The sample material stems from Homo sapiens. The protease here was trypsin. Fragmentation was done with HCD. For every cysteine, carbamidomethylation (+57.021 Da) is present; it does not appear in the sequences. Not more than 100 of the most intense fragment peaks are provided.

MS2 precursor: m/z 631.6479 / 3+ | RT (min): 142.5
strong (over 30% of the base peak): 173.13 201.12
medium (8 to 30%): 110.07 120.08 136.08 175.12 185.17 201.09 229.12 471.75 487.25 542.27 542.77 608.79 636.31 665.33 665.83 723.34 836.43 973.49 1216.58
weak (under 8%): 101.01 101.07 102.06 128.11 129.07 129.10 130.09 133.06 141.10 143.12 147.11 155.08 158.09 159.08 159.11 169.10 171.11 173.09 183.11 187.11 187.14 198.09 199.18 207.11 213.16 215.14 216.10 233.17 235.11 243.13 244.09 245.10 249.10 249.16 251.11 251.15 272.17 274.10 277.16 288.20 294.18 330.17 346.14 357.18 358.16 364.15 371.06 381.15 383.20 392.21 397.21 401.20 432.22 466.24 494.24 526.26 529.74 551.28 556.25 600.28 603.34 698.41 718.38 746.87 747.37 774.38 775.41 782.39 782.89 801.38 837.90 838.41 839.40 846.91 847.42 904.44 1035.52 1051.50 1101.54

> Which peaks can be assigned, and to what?
Imm-Q: 101.07
Imm-E: 102.06
Imm-H: 110.07
Imm-F: 120.08
GA internal: 129.07
Imm-Y: 136.08
y1-NH3: 158.09
EA-CO internal: 173.09
a2: 173.13
y1: 175.12
b2-H2O: 183.11
EA internal: 201.09
b2: 201.12
AY-CO internal: 207.11
LE-CO internal: 215.14
N[+0.9840]Q-CO internal: 216.10
LN[+0.9840] internal: 229.12
AY internal: 235.11
LE internal: 243.13
N[+0.9840]Q internal: 244.09
YL-CO internal: 249.16
HL internal: 251.15
YL internal: 277.16
b3: 330.17
EAY-H2O internal: 346.14
LN[+0.9840]Q internal: 357.18
EAY internal: 364.15
N[+0.9840]QH internal: 381.15
b4-H2O: 383.20
b4: 401.20
y4: 432.22
QHLS internal: 466.24
y9 2+: 487.25
LN[+0.9840]QH internal: 494.24
y10-H2O 2+: 542.27
y10-NH3 2+: 542.77
y10 2+: 551.28
y11-NH3 2+: 600.28
y11 2+: 608.79
y6: 636.31
y12 2+: 665.33
y12 2+ isotope: 665.83
y7: 723.34
y13 2+: 746.87
y13 2+ isotope: 747.37
y14 2+: 782.39
y14 2+ isotope: 782.89
y8: 836.43
y15-H2O 2+: 837.90
y15-H2O 2+ isotope: 838.41
y15 2+: 846.91
y9: 973.49
y10: 1101.54
y11: 1216.58

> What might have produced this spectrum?
SLEAYLN[+0.9840]QHLSGFGAER
Probability correct: 95%

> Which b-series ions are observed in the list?
b2, b3 and b4.